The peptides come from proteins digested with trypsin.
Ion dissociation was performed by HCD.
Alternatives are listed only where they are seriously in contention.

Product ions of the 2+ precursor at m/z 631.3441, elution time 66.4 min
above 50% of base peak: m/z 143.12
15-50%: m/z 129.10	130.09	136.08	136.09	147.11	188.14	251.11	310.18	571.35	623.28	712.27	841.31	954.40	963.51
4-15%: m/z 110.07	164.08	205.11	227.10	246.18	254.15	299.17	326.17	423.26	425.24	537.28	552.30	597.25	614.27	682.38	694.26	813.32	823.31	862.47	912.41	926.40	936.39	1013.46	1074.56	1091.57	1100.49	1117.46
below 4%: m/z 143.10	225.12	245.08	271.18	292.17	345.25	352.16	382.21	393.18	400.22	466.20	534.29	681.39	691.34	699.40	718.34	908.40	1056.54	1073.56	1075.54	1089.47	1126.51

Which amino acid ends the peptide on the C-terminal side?
Lysine, K.

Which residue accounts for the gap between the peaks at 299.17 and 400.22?
The residue mass of threonine (T) is 101.05, which matches the gap of 101.05.

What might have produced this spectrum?
[Carbamidomethyl]-LQTYQPEVVK
Confidence in the match: 90%

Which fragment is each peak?
y1-H2O = 129.10, y1-NH3 = 130.09, imm. Y = 136.08, a1 = 143.12, y1 = 147.11, internal PE = 227.10, y2 = 246.18, a2 = 271.18, b2 = 299.17, internal PEV = 326.17, y3 = 345.25, b3-H2O = 382.21, internal QTY = 393.18, b3 = 400.22, internal PEVV = 425.24, y9-H2O^2 = 537.28, y5 = 571.35, y6-H2O = 681.39, y6-NH3 = 682.38, b5 = 691.34, y6 = 699.40, y7 = 862.47, y8 = 963.51, y9-H2O = 1073.56, y9-NH3 = 1074.56, y9 = 1091.57

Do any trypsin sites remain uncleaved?
None were missed.

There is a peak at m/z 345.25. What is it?
m/z 345.25 = y3; the last 3 residues (VVK), charge 1+.

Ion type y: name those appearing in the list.
y1, y2, y3, y5, y6, y7, y8 and y9.

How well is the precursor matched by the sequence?
That is an error of +1.8 ppm, since the calculated m/z is 631.3430.